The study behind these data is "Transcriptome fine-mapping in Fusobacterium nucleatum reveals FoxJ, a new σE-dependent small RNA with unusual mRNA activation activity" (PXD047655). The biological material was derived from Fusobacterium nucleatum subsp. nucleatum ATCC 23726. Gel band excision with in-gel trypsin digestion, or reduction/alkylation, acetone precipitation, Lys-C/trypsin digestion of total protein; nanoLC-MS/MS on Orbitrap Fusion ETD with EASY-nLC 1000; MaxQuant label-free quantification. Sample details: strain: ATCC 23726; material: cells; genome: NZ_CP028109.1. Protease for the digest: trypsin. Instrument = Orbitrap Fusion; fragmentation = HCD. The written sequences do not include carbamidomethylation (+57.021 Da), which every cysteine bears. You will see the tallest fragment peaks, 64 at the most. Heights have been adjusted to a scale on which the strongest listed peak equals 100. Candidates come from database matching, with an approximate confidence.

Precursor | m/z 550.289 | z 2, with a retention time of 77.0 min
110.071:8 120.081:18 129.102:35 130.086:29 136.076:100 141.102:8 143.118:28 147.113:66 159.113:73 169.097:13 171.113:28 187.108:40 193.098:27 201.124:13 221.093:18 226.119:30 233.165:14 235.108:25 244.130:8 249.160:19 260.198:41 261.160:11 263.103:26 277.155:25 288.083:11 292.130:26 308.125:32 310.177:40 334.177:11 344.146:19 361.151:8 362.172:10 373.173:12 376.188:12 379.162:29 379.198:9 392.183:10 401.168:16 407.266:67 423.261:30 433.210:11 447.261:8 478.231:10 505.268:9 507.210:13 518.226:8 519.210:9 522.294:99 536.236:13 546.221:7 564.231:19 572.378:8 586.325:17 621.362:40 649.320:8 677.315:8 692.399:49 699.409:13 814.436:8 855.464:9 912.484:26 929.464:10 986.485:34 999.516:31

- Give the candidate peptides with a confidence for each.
  LGN[Deamidated]DLYLYK
Match confidence: firm, 99%

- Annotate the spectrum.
  immonium Y: 136.076
y1: 147.113
y2: 310.177
y1-H2O: 129.102
y8: 986.485
y3: 423.261
y1-NH3: 130.086
b2: 171.113
a2: 143.118
N[Deamidated]DL internal: 344.146
y4: 586.325
b4: 401.168
y5: 699.409
N[Deamidated]DLY internal: 507.210
a4: 373.173
GN[Deamidated]D internal: 288.083
DLY internal: 392.183
y7: 929.464
DLYL internal: 505.268
a6: 649.320
y6: 814.436
b6: 677.315

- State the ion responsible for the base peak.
  m/z 136.076 corresponds to immonium Y, i.e. the immonium ion of tyrosine.

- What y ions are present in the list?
  y1, y2, y3, y4, y5, y6, y7 and y8.

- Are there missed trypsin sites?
  No missed sites.